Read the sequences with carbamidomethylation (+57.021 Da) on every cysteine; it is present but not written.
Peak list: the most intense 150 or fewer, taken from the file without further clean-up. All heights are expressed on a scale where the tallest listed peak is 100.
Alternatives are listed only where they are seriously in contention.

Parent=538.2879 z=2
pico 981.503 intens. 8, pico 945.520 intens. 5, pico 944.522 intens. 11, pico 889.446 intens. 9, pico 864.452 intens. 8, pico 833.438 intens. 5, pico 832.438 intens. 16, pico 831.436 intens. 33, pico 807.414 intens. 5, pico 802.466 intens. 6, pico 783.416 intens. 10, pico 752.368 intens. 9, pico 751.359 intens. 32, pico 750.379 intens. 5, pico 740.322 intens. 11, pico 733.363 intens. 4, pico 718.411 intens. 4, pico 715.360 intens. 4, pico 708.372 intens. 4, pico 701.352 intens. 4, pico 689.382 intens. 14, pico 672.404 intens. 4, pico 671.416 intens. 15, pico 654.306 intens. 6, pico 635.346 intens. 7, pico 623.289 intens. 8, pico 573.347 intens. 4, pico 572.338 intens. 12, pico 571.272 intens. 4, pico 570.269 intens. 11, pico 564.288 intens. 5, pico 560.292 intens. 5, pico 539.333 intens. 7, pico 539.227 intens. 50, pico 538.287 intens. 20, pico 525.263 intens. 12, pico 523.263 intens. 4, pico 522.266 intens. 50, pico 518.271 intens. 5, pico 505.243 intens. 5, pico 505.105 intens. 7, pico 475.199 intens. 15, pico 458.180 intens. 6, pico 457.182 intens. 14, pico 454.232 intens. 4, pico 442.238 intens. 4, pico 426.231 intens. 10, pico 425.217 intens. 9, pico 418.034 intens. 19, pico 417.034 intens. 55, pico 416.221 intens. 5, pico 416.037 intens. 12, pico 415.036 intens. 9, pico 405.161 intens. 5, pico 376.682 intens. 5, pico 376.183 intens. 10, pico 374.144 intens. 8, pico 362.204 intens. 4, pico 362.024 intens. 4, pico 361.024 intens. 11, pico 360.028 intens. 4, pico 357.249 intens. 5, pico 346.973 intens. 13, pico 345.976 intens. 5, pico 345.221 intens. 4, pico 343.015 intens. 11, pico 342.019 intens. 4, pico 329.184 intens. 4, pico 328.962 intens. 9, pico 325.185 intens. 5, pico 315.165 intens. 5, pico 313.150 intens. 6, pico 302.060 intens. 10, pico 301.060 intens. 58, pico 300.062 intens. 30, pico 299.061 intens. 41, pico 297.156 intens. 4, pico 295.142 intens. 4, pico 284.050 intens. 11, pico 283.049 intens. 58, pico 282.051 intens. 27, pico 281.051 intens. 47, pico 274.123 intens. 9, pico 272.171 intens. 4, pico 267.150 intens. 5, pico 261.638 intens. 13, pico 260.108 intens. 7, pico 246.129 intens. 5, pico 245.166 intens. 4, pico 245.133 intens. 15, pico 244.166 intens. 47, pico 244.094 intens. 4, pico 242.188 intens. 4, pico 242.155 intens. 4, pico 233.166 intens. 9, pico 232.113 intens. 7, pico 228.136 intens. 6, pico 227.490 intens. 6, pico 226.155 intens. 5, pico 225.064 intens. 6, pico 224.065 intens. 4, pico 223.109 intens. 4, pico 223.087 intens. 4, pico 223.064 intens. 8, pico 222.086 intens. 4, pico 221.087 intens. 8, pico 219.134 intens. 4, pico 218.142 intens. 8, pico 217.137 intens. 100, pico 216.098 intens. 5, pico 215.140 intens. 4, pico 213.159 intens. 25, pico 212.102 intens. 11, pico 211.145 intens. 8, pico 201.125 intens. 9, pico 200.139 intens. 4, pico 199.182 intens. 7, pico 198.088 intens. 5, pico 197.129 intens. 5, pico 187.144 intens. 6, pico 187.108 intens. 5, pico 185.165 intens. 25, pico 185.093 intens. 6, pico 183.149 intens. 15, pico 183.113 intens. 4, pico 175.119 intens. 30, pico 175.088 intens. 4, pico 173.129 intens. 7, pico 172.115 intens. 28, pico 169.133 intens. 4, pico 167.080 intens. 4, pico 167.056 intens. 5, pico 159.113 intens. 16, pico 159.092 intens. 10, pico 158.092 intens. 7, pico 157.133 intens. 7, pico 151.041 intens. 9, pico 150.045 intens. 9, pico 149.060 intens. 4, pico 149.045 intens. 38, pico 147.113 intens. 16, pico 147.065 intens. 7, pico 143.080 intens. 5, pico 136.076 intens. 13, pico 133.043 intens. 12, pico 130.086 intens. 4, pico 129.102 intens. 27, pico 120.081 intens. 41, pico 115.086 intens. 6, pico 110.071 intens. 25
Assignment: MLCVNTLPK
Match confidence: very high, 99%
Runners-up: none
Modified residues: only the fixed ones
Monoisotopic mass: 1074.5566 Da
Precursor error: +4.3 ppm
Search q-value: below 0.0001
Observed mass: 1074.561 Da
Residues whose order the peaks leave open: N5-T6
Ions assigned: y1-H2O 129.102; y1-NH3 130.086; imm. C(cam) 133.043; y1 147.113; a2 217.137; a2 13C 218.142; y2-H2O 226.155; y2 244.166; b2 245.133; y2 13C 245.166; y3 357.249; b3 405.161; y7++ 416.221; precursor++ 538.287; y5 572.338; y6 671.416; y7 831.436; y7 13C 832.438; y7 13C2 833.438; y8 944.522; y8 13C 945.520

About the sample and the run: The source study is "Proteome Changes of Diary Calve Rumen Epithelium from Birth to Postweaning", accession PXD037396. Sample source (organism): Bos taurus. Conditions of this sample: strain: Holstein; material: rumen epithelium. The enzyme used for digestion was trypsin. Note that the data were acquired on Q Exactive HF with HCD fragmentation.